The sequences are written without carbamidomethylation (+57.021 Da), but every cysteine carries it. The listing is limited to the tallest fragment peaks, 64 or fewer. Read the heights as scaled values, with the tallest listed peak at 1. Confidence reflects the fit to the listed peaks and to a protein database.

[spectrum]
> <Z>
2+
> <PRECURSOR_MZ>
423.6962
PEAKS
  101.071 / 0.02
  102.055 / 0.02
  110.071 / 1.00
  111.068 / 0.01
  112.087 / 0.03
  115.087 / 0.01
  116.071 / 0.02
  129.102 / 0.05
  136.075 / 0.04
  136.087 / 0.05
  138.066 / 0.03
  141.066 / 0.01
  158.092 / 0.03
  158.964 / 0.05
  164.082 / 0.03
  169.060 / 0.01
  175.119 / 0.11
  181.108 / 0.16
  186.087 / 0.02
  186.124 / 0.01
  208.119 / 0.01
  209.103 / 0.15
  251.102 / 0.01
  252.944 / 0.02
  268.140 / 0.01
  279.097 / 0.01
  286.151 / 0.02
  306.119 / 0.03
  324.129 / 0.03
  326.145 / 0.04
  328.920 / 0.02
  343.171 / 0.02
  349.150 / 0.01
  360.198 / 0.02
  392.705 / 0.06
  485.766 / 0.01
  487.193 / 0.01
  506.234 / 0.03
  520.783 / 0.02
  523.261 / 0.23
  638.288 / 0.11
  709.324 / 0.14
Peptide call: HADYGQR, probability 98%
PTMs: none; Molecular formula: C35H51N13O12; Error: -0.2 ppm; Bonds covered: 5 of 6; Source protein: Pro-epidermal growth factor (Egf, P07522); Residues: 1027-1033; Observed mass: 845.378 Da; Stretches of unproven order: G5-Q6
Ion assignments: 101.07 immonium Q | 110.07 immonium H | 112.09 immonium R-NH3 | 136.08 immonium Y | 158.09 y1-NH3 | 175.12 y1 | 181.11 a2 | 186.09 int GQ | 209.10 b2 | 251.10 int DY-CO | 279.10 int DY | 286.15 y2-NH3 | 306.12 b3-H2O | 324.13 b3 | 343.17 y3-NH3 | 349.15 int YGQ | 360.20 y3 | 487.19 b4 | 506.23 y4-NH3 | 523.26 y4 | 638.29 y5 | 709.32 y6

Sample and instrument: Species: Rattus norvegicus. Sample details: method: nanoLC-MS/MS, data-dependent acquisition, label-free. Cleaved with trypsin.